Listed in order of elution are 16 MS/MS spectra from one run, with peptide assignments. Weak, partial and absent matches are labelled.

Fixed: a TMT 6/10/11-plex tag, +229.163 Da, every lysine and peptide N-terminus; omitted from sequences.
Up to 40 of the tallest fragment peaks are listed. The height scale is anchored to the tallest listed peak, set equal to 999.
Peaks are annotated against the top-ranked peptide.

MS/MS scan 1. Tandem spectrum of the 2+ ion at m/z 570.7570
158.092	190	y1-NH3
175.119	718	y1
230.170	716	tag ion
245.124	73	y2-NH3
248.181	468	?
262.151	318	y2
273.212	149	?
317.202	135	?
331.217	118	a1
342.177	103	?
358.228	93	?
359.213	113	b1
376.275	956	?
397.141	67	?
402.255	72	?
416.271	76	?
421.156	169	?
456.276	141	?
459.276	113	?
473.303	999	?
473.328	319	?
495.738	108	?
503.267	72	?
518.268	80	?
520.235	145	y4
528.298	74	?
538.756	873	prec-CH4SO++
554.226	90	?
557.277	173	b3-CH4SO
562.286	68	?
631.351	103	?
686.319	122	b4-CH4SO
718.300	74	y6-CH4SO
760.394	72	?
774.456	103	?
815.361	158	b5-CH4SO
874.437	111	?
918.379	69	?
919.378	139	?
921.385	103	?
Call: EM[Oxidation]DEESR, 70%

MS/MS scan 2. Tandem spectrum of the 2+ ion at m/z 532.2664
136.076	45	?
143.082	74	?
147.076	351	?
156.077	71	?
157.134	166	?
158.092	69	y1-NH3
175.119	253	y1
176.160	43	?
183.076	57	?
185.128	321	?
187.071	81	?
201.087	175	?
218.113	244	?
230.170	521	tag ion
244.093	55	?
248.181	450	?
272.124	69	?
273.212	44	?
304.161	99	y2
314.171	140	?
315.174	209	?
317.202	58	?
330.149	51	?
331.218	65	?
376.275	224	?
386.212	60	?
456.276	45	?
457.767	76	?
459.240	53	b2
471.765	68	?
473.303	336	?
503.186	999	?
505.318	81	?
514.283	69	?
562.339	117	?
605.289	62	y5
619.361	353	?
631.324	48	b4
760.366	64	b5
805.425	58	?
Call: NDTAEER, 60% / SAAGDEER, 10%

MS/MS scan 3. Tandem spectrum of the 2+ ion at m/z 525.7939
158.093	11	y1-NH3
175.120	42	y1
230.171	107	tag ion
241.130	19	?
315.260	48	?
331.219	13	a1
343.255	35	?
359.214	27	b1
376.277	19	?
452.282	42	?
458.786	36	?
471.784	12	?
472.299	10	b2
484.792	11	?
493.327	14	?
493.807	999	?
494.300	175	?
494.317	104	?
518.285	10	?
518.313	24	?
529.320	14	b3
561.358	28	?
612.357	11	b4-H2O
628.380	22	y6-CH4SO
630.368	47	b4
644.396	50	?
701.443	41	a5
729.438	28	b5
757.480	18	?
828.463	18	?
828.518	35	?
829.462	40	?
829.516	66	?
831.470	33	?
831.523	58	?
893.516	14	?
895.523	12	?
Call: ELGTVM[Oxidation]R, 90%
PTMs: oxidation on M6 | Theoretical neutral mass: 1049.5742 Da | Bonds covered: 6 of 6

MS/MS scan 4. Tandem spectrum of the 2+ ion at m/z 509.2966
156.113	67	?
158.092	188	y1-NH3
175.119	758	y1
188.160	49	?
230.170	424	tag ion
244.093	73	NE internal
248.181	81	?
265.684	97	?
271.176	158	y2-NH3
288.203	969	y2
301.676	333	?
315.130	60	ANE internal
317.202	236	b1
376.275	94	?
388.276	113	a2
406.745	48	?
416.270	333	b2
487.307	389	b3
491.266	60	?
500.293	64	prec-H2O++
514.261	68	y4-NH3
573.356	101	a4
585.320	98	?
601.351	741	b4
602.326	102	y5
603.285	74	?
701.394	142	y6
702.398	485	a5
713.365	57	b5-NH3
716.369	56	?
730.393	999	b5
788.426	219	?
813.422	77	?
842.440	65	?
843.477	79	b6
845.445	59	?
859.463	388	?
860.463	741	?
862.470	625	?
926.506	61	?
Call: SVANELR, 95%
PTMs: only the fixed ones | Theoretical neutral mass: 1016.5817 Da | Bonds covered: 6 of 6

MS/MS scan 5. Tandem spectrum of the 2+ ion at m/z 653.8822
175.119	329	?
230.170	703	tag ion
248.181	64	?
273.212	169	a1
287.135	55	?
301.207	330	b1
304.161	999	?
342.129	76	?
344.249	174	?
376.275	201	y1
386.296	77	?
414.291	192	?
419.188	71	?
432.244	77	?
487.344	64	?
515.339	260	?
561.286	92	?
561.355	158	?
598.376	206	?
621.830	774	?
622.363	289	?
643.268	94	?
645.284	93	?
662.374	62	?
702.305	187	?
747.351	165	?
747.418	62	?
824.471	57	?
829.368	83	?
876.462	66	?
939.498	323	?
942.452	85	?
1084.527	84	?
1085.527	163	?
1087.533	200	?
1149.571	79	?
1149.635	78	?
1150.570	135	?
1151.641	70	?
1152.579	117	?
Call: AEETGTLK, 60%
Looks chimeric with: ALTM[Oxidation]PEDER, 2+, precursor 653.83. Ions: 175.119 (y1) | 304.161 (y2) | 414.291 (b2) | 419.188 (y3) | 515.339 (b3) | 645.284 (y5) | 662.374 (b4)

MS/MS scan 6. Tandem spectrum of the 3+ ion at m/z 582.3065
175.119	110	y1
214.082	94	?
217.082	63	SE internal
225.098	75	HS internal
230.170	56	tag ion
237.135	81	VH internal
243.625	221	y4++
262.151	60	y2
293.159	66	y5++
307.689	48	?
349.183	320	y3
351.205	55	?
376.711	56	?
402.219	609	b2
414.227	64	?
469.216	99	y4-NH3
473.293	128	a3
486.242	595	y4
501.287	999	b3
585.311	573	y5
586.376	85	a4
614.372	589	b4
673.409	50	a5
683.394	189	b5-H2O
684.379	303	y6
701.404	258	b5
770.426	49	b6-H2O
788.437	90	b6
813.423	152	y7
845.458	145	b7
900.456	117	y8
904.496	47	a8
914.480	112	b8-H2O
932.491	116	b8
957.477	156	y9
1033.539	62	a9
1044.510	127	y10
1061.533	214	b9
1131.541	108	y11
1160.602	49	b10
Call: GDVLSSGSEVVHSSR, 99%
PTMs: only the fixed ones | Theoretical neutral mass: 1743.8954 Da | Bonds covered: 13 of 14

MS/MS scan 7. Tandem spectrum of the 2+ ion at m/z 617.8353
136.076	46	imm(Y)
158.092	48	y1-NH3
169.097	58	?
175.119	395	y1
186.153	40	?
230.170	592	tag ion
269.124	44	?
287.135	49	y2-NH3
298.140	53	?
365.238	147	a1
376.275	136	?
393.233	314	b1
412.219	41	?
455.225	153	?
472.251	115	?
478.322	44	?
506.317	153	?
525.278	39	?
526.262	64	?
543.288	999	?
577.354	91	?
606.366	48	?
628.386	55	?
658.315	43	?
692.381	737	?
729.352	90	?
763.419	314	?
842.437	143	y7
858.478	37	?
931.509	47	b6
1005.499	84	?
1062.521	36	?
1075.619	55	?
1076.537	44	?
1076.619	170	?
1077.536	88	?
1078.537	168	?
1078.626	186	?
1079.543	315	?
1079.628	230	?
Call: YVPQDVER, 45%

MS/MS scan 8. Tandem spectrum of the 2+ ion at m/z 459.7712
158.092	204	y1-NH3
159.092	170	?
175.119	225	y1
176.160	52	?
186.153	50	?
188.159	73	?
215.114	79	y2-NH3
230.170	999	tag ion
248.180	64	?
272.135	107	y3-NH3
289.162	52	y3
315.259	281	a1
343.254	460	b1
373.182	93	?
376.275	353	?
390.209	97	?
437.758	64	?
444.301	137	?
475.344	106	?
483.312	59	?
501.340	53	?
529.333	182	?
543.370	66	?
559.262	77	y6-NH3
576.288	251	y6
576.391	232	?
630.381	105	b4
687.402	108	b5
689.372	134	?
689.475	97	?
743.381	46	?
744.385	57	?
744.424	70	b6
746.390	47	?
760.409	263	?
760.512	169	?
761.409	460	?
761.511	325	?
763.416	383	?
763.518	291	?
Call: IVMGGGR, 20% / VIMGGGR, 10%

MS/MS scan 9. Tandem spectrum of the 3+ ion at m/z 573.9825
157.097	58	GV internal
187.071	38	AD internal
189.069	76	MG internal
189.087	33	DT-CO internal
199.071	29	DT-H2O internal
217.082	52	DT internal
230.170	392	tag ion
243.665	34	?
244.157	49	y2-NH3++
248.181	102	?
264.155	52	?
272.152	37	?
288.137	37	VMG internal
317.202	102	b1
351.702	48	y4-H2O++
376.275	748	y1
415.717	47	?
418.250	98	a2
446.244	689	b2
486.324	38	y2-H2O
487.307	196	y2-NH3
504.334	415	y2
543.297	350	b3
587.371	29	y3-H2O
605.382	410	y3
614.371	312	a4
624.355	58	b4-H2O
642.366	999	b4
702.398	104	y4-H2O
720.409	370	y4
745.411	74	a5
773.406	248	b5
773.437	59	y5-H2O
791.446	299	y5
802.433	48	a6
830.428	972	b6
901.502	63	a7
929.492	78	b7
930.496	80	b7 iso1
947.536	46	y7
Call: SEPVMGVADTQK, 99%
PTMs: only the fixed ones | Theoretical neutral mass: 1718.9279 Da | Bonds covered: 11 of 11

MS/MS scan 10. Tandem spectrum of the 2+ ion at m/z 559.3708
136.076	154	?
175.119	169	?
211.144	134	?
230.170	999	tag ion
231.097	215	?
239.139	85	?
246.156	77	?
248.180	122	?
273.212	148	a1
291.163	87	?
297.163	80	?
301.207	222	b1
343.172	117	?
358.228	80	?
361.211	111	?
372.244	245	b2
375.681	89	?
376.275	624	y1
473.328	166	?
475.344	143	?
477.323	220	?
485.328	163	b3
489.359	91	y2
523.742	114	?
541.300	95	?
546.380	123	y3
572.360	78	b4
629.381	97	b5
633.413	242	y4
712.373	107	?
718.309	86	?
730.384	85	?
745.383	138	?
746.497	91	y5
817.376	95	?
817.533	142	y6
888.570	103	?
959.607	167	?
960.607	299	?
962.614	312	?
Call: AALSGLK, 99%
PTMs: only the fixed ones | Theoretical neutral mass: 1116.7272 Da | Bonds covered: 6 of 6

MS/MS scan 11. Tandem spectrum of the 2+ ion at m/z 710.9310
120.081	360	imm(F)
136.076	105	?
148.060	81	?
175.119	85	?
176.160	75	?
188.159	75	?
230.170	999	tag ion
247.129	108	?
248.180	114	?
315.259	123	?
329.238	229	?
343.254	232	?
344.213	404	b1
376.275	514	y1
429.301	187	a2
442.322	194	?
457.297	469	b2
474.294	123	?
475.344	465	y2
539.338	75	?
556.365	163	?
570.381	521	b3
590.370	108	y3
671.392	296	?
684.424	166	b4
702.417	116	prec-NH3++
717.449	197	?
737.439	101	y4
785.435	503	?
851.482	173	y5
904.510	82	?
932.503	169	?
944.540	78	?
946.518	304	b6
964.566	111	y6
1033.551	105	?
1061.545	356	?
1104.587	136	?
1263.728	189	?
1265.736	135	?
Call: NLLNFDVK, 99%
PTMs: only the fixed ones | Theoretical neutral mass: 1419.8491 Da | Bonds covered: 7 of 7

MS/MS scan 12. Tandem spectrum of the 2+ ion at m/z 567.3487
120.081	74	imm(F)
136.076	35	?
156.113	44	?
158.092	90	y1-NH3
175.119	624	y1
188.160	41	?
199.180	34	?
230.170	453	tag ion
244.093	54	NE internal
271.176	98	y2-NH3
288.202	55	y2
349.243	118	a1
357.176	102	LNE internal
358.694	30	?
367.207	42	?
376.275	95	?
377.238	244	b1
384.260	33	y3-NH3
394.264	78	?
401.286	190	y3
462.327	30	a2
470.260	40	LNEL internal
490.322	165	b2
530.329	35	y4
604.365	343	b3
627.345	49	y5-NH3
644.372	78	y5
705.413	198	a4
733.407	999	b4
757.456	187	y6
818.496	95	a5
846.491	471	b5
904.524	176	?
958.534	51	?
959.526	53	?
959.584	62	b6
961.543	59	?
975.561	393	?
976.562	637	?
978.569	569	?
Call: FLNELIR, 98%
PTMs: only the fixed ones | Theoretical neutral mass: 1132.6807 Da | Bonds covered: 6 of 6

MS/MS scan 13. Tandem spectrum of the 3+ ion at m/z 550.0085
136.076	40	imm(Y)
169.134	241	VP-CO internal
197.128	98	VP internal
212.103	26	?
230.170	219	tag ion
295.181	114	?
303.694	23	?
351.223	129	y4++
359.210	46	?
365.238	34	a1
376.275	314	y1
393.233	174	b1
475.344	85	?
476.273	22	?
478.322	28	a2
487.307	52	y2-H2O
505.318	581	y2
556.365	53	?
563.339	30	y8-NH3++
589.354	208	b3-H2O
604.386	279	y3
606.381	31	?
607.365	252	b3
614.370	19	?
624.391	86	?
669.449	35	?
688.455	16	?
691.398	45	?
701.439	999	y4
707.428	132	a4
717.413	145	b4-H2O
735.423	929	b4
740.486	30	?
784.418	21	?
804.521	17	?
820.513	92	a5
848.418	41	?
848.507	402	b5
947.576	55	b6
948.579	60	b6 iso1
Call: YLTQLVPVEK, 99%
PTMs: only the fixed ones | Theoretical neutral mass: 1647.0013 Da | Bonds covered: 8 of 9

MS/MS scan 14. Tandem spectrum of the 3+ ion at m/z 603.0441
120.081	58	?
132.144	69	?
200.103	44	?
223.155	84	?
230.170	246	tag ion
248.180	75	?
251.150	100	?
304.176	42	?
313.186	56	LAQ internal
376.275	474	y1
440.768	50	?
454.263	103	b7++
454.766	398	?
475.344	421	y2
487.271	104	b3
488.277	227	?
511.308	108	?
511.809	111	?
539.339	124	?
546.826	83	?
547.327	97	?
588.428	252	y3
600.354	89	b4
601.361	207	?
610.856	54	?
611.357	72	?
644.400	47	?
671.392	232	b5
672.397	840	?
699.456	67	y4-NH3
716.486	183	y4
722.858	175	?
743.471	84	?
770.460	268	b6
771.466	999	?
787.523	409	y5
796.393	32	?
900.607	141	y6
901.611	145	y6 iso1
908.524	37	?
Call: AADLAVHLAQIVK, 99%
PTMs: only the fixed ones | Theoretical neutral mass: 1806.1133 Da | Bonds covered: 10 of 12

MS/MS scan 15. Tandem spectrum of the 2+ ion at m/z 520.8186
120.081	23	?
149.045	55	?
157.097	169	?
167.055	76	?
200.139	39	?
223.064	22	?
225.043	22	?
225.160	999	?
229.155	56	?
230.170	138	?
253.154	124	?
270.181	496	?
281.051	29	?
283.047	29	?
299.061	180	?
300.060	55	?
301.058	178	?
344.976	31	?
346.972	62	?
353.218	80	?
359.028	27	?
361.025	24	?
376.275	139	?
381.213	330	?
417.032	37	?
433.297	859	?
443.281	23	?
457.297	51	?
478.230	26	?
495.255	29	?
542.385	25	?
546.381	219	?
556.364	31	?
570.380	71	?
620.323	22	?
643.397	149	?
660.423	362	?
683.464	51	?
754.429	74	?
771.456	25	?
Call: unassigned

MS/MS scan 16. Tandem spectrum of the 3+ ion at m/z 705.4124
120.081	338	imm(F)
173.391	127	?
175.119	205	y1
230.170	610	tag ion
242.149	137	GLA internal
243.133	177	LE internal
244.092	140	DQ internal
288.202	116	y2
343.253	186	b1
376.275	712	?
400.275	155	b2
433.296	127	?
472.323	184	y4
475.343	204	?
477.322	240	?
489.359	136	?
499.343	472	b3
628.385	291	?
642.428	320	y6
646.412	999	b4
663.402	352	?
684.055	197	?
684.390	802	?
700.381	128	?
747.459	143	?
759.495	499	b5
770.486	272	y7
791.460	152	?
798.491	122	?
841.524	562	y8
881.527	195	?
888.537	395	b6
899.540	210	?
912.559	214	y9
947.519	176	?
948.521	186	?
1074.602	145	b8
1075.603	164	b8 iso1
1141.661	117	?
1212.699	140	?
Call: LGVFLEADQAAQGLAILR, 99%
PTMs: only the fixed ones | Theoretical neutral mass: 2113.2098 Da | Bonds covered: 14 of 17

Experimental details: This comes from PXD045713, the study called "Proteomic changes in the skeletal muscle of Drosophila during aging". The material is from Drosophila melanogaster. Conditions of this sample: run type: fraction series; strain: w1118; material: thorax (skeletal muscle), male; mixed conditions: age 1 week and 8 weeks; fraction: 9. Protease: trypsin. Instrument = Orbitrap Fusion; fragmentation = HCD.